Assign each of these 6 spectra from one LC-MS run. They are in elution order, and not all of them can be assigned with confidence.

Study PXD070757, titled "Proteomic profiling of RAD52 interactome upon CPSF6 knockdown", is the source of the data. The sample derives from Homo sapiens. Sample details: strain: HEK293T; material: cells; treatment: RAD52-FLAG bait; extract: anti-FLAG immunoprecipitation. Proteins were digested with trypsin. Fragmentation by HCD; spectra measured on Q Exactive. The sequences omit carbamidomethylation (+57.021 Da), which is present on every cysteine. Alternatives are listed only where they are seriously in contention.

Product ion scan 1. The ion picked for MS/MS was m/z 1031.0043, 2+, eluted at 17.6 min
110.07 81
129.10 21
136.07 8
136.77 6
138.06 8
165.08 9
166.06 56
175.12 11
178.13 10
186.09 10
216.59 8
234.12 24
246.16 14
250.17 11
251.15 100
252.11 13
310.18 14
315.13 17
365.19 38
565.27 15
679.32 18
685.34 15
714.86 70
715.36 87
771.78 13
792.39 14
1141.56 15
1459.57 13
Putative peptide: IHNAENIQPGEQKYEYK
Reliability: highly likely, 90%
Calculated mass: 2059.9963 Da
Bonds covered: 7 of 16
Precursor neutral mass: 2059.994 Da
Labelled peaks:
110.07 81 immonium H
129.10 21 y1-H2O
136.07 8 immonium Y
136.77 6 ?
138.06 8 ?
165.08 9 ?
166.06 56 ?
175.12 11 ?
178.13 10 ?
186.09 10 NA internal
216.59 8 ?
234.12 24 ?
246.16 14 ?
250.17 11 ?
251.15 100 b2
252.11 13 HN internal
310.18 14 y2
315.13 17 NAE internal
365.19 38 b3
565.27 15 b5
679.32 18 b6
685.34 15 ?
714.86 70 ?
715.36 87 ?
771.78 13 ?
792.39 14 b7
1141.56 15 y9
1459.57 13 ?

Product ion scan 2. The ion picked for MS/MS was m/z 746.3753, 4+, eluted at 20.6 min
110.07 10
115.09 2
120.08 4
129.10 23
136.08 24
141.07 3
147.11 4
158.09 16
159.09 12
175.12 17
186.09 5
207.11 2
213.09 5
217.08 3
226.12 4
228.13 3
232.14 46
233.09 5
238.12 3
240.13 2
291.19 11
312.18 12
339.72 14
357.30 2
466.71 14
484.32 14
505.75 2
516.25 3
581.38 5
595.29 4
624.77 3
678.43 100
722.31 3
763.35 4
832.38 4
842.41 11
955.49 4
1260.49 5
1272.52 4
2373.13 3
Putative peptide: NASSRPASAISGQNNNHSGNKPDPPPVLR
Reliability: highly likely, 90%
Calculated mass: 2981.4816 Da
Bonds covered: 8 of 28
Precursor neutral mass: 2981.472 Da
Labelled peaks:
110.07 10 immonium H
115.09 2 ?
120.08 4 ?
129.10 23 ?
136.08 24 ?
141.07 3 ?
147.11 4 ?
158.09 16 a2
159.09 12 ?
175.12 17 y1
186.09 5 b2
207.11 2 ?
213.09 5 PD internal
217.08 3 ?
226.12 4 ?
228.13 3 ?
232.14 46 ?
233.09 5 ?
238.12 3 ?
240.13 2 ?
291.19 11 y5(2+)
312.18 12 ?
339.72 14 y6(2+)
357.30 2 ?
466.71 14 ?
484.32 14 y4
505.75 2 ?
516.25 3 b5
581.38 5 y5
595.29 4 b6-H2O
624.77 3 ?
678.43 100 y6
722.31 3 ?
763.35 4 ?
832.38 4 ?
842.41 11 b9
955.49 4 b10
1260.49 5 ?
1272.52 4 ?
2373.13 3 ?

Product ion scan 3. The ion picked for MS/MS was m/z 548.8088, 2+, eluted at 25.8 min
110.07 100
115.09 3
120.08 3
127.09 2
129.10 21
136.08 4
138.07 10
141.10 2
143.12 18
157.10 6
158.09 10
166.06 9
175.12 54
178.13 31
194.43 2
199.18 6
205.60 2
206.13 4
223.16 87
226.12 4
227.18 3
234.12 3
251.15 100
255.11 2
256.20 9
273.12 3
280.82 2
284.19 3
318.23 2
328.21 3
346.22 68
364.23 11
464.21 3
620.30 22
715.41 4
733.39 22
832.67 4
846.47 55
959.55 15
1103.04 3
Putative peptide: HLLIGVSSDR
Reliability: almost certain, 99%
Calculated mass: 1095.6037 Da
Bonds covered: 6 of 9
Precursor neutral mass: 1095.603 Da
Labelled peaks:
110.07 100 immonium H
115.09 3 ?
120.08 3 ?
127.09 2 ?
129.10 21 GV-CO internal
136.08 4 ?
138.07 10 ?
141.10 2 ?
143.12 18 ?
157.10 6 GV internal
158.09 10 y1-NH3
166.06 9 ?
175.12 54 y1
178.13 31 ?
194.43 2 ?
199.18 6 LL-CO internal
205.60 2 ?
206.13 4 ?
223.16 87 a2
226.12 4 ?
227.18 3 LL internal
234.12 3 ?
251.15 100 b2
255.11 2 ?
256.20 9 ?
273.12 3 y2-NH3
280.82 2 ?
284.19 3 ?
318.23 2 ?
328.21 3 ?
346.22 68 b3-H2O
364.23 11 b3
464.21 3 y4
620.30 22 y6
715.41 4 ?
733.39 22 y7
832.67 4 ?
846.47 55 y8
959.55 15 y9
1103.04 3 ?

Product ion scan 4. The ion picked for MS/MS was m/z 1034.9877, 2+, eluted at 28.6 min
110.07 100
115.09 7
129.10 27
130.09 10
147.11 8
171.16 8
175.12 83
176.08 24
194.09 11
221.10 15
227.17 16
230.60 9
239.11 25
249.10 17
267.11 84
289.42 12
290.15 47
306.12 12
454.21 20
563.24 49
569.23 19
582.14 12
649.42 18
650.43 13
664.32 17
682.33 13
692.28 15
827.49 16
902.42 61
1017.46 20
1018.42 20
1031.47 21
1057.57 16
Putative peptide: HESGASIKIDEPLEGSEDR
Reliability: highly likely, 90%
Calculated mass: 2067.9709 Da
Bonds covered: 8 of 18
Precursor neutral mass: 2067.961 Da
Labelled peaks:
110.07 100 immonium H
115.09 7 ?
129.10 27 ?
130.09 10 ?
147.11 8 ?
171.16 8 ?
175.12 83 y1
176.08 24 ?
194.09 11 ?
221.10 15 ?
227.17 16 ?
230.60 9 ?
239.11 25 a2
249.10 17 b2-H2O
267.11 84 b2
289.42 12 ?
290.15 47 y2
306.12 12 ?
454.21 20 ?
563.24 49 y5
569.23 19 b6
582.14 12 ?
649.42 18 ?
650.43 13 ?
664.32 17 b7-H2O
682.33 13 ?
692.28 15 y6
827.49 16 ?
902.42 61 y8
1017.46 20 ?
1018.42 20 ?
1031.47 21 y9
1057.57 16 ?

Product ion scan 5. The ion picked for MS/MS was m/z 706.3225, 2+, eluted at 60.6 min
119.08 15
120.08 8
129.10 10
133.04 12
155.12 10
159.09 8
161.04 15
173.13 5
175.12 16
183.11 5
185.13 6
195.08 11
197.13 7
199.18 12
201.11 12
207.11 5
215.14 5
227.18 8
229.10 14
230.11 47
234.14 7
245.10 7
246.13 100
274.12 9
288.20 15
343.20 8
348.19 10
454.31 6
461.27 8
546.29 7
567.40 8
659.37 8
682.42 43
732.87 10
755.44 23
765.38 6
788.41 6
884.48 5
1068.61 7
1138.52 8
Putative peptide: CISDAMSWLNSK
Reliability: highly likely, 90%
Calculated mass: 1410.6272 Da
Bonds covered: 4 of 11
Precursor neutral mass: 1410.630 Da
Labelled peaks:
119.08 15 ?
120.08 8 ?
129.10 10 y1-H2O
133.04 12 a1
155.12 10 ?
159.09 8 immonium W
161.04 15 ?
173.13 5 ?
175.12 16 ?
183.11 5 ?
185.13 6 ?
195.08 11 ?
197.13 7 ?
199.18 12 ?
201.11 12 ?
207.11 5 ?
215.14 5 ?
227.18 8 ?
229.10 14 ?
230.11 47 ?
234.14 7 y2
245.10 7 ?
246.13 100 a2
274.12 9 b2
288.20 15 ?
343.20 8 ?
348.19 10 y3
454.31 6 ?
461.27 8 y4
546.29 7 ?
567.40 8 ?
659.37 8 ?
682.42 43 ?
732.87 10 ?
755.44 23 ?
765.38 6 ?
788.41 6 ?
884.48 5 ?
1068.61 7 ?
1138.52 8 y10
Probable second peptide in the scan: RLLALDPM[Oxidation]M[Oxidation]EQEIEEIR, 3+, precursor 706.69. Ions: y1 175.12; y2 288.20; b4 454.31; y4 546.29; b5 567.40; y5 659.37; b6 682.42; y6 788.41

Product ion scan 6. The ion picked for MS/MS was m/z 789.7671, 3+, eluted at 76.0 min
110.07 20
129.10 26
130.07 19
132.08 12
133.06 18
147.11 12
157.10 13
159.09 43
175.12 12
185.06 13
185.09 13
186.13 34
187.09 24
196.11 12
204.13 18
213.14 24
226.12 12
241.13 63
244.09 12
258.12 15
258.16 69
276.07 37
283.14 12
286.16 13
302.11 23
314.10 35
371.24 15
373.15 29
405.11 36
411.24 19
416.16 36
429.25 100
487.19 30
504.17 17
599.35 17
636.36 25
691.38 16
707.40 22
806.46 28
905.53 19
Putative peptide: WVPSLNEVPLHYLKPNSFVK
Reliability: about even, 60%
Precursor neutral mass: 2366.279 Da
Labelled peaks:
110.07 20 immonium H
129.10 26 y1-H2O
130.07 19 ?
132.08 12 ?
133.06 18 ?
147.11 12 y1
157.10 13 ?
159.09 43 immonium W
175.12 12 ?
185.06 13 ?
185.09 13 ?
186.13 34 ?
187.09 24 ?
196.11 12 ?
204.13 18 ?
213.14 24 ?
226.12 12 ?
241.13 63 ?
244.09 12 ?
258.12 15 ?
258.16 69 a2
276.07 37 ?
283.14 12 ?
286.16 13 b2
302.11 23 ?
314.10 35 ?
371.24 15 ?
373.15 29 ?
405.11 36 ?
411.24 19 ?
416.16 36 ?
429.25 100 ?
487.19 30 ?
504.17 17 ?
599.35 17 ?
636.36 25 ?
691.38 16 y6
707.40 22 ?
806.46 28 ?
905.53 19 ?